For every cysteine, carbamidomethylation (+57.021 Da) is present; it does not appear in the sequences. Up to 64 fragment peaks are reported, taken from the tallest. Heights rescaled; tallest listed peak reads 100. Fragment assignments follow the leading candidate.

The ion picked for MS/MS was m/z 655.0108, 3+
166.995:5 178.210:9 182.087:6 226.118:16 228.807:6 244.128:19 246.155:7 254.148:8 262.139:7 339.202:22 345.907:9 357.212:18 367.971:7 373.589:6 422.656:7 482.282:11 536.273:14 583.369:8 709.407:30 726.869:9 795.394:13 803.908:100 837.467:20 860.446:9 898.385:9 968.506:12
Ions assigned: {"y2 +AR": 246.16, "y4 +HV": 482.28, "y7 +GGL": 709.41, "y8 +Q": 837.47, "y9 +M": 968.51, "y14^2": 726.87, "y16^2 +PG": 803.91, "y16^3": 536.27, "y17^2 +L": 860.45, "b2 +DK": 244.13, "b3 +L": 357.21, "y16-17^2": 795.39, "b2-18": 226.12, "b3-18": 339.20, "internal PGV": 254.15}
Candidate sequences:
  DKLPGVAENAMQGGLHVAR | 90%
Molecular formula: C83H139N27O26S
Calculated mass: 1962.0105 Da
Bonds covered: 8 of 18
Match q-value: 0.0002
Neutral mass: 1962.011 Da

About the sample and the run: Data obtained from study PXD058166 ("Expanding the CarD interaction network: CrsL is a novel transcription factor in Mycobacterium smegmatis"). Sample origin: Mycolicibacterium smegmatis. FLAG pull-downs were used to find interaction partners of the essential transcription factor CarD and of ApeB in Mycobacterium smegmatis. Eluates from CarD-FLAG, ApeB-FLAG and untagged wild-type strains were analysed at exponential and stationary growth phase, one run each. Sample conditions: material: cells; genotype: wild type (untagged); time: stationary phase (24 h); medium: Middlebrook 7H9 with 0.2% glycerol and 0.05% Tween 80; extract: anti-FLAG immunoprecipitation eluate. The digestion used trypsin. Instrument: Orbitrap Fusion Lumos, HCD.